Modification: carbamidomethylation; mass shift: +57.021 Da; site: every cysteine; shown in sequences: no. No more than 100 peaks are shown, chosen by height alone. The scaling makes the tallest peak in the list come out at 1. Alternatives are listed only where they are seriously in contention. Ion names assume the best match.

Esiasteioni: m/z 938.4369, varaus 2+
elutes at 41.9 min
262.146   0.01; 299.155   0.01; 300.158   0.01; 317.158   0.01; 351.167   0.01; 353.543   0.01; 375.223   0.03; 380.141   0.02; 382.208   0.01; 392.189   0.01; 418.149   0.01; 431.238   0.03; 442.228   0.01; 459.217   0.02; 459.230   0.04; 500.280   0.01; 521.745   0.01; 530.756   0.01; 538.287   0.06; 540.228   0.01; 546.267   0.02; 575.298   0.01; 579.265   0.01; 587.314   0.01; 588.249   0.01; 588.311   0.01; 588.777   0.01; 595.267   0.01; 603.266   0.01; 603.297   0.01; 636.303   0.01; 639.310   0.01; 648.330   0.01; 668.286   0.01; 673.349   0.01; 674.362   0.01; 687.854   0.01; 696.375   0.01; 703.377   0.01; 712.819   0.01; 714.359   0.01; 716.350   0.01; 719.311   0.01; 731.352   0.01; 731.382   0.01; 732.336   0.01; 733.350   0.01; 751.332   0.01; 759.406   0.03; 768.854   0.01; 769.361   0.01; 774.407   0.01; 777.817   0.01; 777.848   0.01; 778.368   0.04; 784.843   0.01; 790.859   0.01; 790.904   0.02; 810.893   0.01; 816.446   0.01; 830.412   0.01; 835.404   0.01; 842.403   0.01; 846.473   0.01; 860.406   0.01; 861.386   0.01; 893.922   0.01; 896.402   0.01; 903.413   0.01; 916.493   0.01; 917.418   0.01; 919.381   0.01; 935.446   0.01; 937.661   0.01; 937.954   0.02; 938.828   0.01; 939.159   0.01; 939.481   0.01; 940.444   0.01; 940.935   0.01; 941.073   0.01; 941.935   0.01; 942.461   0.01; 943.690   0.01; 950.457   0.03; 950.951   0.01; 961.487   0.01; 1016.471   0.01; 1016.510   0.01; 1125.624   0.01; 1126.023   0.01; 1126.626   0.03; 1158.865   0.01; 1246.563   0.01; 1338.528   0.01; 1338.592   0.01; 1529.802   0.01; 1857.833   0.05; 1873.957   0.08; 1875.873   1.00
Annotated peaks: y3 +IDK 375.223, y4 +Y 538.287, y7 +TDY 917.418, y8 +V 1016.510, y14(2+) 777.848, b4 459.230, b5 +S 546.267, b6 +G 603.297, b8 +GA 731.352, b11(2+) +EVT 530.756, b13 +DY 1338.592, b14(2+) +Y 751.332, y14-H2O(2+) 768.854, b11-H2O(2+) 521.745, b12-H2O(2+) 579.265, a4 431.238, precursor 1875.873, y14-H2O(2+)+i 769.361
Top candidate: [-17.0265]-QPIHSGGAEVTDYYIDK
Est. probability: 0.90
Not ruled out: none
Formula: C84H122N20O29
Error: -5.0 ppm
Bond coverage: 10 of 16

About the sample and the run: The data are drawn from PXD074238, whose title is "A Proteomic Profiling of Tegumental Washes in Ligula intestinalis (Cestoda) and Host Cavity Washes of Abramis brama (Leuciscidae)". Recorded for this sample: extract: PBS wash with protease inhibitors. Digestion protease: trypsin. Instrument of acquisition: timsTOF Pro.